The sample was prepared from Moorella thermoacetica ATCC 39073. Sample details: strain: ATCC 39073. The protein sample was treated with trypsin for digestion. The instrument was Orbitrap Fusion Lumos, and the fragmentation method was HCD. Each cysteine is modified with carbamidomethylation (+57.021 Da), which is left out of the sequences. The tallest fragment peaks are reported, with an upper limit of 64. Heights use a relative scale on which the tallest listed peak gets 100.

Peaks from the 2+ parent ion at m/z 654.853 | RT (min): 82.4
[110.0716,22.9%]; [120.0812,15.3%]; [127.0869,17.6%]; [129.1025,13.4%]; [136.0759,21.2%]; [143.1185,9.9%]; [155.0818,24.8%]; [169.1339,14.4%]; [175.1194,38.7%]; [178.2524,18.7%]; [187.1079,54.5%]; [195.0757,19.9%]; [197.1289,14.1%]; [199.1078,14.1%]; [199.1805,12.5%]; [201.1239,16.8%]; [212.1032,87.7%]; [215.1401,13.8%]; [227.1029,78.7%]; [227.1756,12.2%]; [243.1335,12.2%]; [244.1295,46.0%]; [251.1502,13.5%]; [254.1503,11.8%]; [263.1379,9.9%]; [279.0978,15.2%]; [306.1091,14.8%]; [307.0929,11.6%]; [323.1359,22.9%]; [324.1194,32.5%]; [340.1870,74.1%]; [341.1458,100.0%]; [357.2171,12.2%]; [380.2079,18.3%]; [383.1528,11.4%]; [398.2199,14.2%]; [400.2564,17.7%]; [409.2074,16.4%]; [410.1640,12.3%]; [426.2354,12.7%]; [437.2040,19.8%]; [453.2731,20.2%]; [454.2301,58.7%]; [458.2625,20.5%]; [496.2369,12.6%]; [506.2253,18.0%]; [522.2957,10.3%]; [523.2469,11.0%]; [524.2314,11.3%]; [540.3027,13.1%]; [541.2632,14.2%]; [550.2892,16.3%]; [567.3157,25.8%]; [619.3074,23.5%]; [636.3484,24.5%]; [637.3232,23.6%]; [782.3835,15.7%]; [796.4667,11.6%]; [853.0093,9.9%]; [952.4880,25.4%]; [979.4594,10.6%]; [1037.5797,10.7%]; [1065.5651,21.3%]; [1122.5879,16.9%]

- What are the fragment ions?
  110.0716 → imm. H
120.0812 → imm. F
187.1079 → y2
244.1295 → y3
251.1502 → b2
357.2171 → y4
380.2079 → b3-H2O
398.2199 → b3
782.3835 → b7
952.4880 → b9
1037.5797 → a10
1065.5651 → b10
1122.5879 → b11

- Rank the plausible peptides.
  HLFPGTELGIGPA
Match confidence: 0.99

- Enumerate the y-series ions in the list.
  y2, y3 and y4.

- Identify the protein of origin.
  Threonine--tRNA ligase (thrS, Q2RHM9), residues 84 to 96; number of other genes with the same peptide: 1.

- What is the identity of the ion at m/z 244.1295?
  The peak at m/z 244.1295 comes from y3, that is, the last 3 residues (GPA), charge 1+.

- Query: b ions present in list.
  b2, b3, b7, b9, b10 and b11.